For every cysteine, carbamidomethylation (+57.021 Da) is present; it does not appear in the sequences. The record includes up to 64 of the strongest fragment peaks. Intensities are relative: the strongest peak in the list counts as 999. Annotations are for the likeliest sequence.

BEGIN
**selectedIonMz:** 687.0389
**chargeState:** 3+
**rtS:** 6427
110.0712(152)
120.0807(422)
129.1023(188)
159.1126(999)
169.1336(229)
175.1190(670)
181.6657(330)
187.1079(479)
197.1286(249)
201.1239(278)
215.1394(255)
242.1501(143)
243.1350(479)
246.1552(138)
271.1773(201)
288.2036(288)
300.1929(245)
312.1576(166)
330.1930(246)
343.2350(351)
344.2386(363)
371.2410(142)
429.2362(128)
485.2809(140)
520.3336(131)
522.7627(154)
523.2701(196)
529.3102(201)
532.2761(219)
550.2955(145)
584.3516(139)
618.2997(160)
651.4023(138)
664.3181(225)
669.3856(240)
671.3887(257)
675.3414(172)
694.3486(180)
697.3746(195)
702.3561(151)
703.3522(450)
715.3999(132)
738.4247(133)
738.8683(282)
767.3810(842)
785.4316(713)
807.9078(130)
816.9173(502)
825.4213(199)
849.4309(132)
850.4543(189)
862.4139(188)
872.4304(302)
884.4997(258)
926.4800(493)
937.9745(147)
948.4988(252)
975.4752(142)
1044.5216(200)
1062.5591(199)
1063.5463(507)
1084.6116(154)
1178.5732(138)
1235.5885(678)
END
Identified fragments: 175.1190 [y1 +R], 371.2410 [y3 +PV], 485.2809 [y4 +N], 584.3516 [y5 +V], 671.3887 [y6 +S], 785.4316 [y7 +N], 884.4997 [y8 +V], 1084.6116 [y10 +SL], 664.3181 [b6], 862.4139 [b8 +PT], 1044.5216 [b10-H2O], 522.7627 [b10-H2O++], 120.0807 [imm F]
Top hit: KMAADFPTISLVNSVNPVR
Est. probability: 99%
Monoisotopic mass: 2058.0932 Da | Share of listed intensity explained: 21% | Cleavages seen: 10 of 18 | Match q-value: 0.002 | Measured neutral mass: 2058.095 Da | Order taken from the database: K1-F6, P7-T8, S10-L11, P17-V18
Likely co-fragmented peptide: SVLEVGAGIGDHTQFFLDR/3 at m/z 687.69, with 187.1079 [b2], 300.1929 [b3], 429.2362 [b4], 550.2955 [y4], 825.4213 [y6], 926.4800 [y7], 1235.5885 [y10]

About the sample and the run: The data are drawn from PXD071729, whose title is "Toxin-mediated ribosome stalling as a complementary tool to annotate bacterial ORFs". The sample originates from Mycobacterium tuberculosis H37Rv. The protease here was trypsin. Instrument for these spectra: Orbitrap Eclipse.